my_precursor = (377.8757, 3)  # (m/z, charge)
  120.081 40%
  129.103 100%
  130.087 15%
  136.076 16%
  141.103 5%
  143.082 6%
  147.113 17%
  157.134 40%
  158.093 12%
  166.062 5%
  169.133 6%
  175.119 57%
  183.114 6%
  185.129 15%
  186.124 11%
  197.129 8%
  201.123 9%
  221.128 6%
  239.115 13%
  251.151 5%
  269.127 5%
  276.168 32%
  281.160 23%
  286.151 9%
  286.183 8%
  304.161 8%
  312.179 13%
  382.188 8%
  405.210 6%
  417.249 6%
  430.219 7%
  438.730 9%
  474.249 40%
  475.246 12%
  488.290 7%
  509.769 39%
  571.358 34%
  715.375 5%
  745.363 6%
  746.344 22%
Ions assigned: y1 = 175.119, y2 = 276.168, y3 = 405.210, y4(2+) = 281.160, y6(2+) = 382.188, y7(2+) = 438.730, y8(2+) = 474.249, y9(2+) = 509.769, b2 = 185.129, y1-NH3 = 158.093, y6-H2O = 745.363, y6-NH3 = 746.344, y7-NH3(2+) = 430.219, a2 = 157.134, int(AA) = 143.082, int(LS-H2O) = 183.114, int(LS) = 201.123, int(RE) = 286.151
Peptide: LAALSDRETR (0.99)
Chemical formula: C46H82N16O17
Calculated mass: 1130.6044 Da
Mass error: +0.8 ppm
Explained intensity: 50%
Bond coverage: 8 of 9
From protein: Phosphatidylinositol-3,5-bisphosphate 3-phosphatase MTMR14 (MTMR14, Q8NCE2)
Residues: 591-600
Protein's organism: Homo sapiens
Order taken from the database: S5-D6

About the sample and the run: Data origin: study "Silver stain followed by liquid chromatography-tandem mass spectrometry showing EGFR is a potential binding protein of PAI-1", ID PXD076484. The origin of the sample is Homo sapiens. Enzyme: trypsin. The instrument was Q Exactive Plus, and the fragmentation method was HCD.